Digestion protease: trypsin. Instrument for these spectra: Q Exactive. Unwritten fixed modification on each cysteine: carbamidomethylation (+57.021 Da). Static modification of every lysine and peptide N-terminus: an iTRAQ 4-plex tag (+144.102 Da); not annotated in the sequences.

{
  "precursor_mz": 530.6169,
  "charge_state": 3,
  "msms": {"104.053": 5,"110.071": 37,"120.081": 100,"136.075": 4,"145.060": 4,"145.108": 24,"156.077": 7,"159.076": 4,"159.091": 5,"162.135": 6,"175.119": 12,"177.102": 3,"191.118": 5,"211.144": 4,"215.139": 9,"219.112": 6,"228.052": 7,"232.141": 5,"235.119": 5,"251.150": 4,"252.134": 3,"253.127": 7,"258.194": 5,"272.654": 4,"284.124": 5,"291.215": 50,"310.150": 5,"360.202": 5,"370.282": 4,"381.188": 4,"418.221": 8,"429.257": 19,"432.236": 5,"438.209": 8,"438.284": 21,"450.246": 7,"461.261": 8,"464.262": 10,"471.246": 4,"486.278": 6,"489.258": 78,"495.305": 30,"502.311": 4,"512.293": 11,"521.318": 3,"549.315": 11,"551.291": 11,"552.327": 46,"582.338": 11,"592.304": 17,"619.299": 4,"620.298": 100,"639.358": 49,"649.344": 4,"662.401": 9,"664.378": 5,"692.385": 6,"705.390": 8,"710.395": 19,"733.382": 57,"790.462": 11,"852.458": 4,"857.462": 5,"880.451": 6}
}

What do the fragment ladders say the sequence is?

The neutral mass calculated from the precursor m/z 530.6169 and charge 3+ is 1588.829 Da.

Beginning at water plus a proton (19.018), read the y ions from the C-terminus:
y1 291.215: +272.197 = K(+144.10)
y2 438.284: +147.069 = F
y3 495.305: +57.021 = G
y4 552.327: +57.022 = G
y5 639.358: +87.031 = S
y6 710.395: +71.037 = A
y7 857.462: +147.067 = F
Between the last y ion and the whole peptide (MH+): 732.37 = a stretch that the mass alone does not identify

Beginning at a proton (1.007), read the b ions from the N-terminus:
b1 232.141: +231.134 = S with the terminal +144.10
b2 418.221: +186.080 = W
b3 489.258: +71.037 = A
b4 620.298: +131.040 = M
b5 733.382: +113.084 = L/I
b6 880.451: +147.069 = F

The matched peptide is SWAMLFASGGFK, calculated mass 1588.832 Da. Note that the steps do not separate L from I.

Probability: 99%
Fragment ions: 120.081 [imm F], 620.298 [b4], 489.258 [b3], 733.382 [b5], 291.215 [y1], 639.358 [y5], 552.327 [y4], 495.305 [y3], 145.108 [tag ion], 438.284 [y2], 710.395 [y6], 592.304 [a4], 705.390 [a5], 418.221 [b2], 461.261 [a3], 692.385 [y6-18], 880.451 [b6], 219.112 [internal FA], 191.118 [internal FA-28], 232.141 [b1], 857.462 [y7], 159.091 [imm W], 104.053 [imm M], 159.076 [internal AS], 852.458 [a6], 145.060 [internal SG], 471.246 [b3-18]